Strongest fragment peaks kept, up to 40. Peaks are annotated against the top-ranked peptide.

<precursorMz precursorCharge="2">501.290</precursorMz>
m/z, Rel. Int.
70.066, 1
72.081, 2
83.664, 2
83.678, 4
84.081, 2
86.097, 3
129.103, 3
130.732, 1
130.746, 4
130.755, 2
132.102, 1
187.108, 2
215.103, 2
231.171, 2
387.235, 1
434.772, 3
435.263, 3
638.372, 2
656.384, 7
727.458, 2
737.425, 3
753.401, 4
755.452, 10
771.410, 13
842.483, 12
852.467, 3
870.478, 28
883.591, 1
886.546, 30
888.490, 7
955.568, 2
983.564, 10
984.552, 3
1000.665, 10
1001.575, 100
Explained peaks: {"imm. V": 72.08, "imm. K-NH3": 84.08, "imm. L/I": 86.10, "y1+": 132.10, "y2+": 231.17, "y7-H2O++": 434.77, "y7-NH3++": 435.26, "b5-H2O+": 638.37, "b5+": 656.38, "b6-H2O+": 753.40, "b6+": 771.41, "a7+": 842.48, "b7-H2O+": 852.47, "b7+": 870.48, "y7+": 886.55, "precursor+": 1001.58}
Plausible peptides: {"DQRKKDVL": "99%"}
Mods: none | Matched intensity: 76% | Backbone bonds with an ion: 4 of 7 | Protein match: Transcription regulator protein BACH1 (BACH1, O14867) | Position in protein: 26-33 | Measured neutral mass: 1000.565 Da | Order taken from the database: Q2-K5

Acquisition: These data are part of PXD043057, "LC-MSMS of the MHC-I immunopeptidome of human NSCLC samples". Sample species: Homo sapiens. No protease was used to prepare these peptides. Acquisition was done on orbitrap.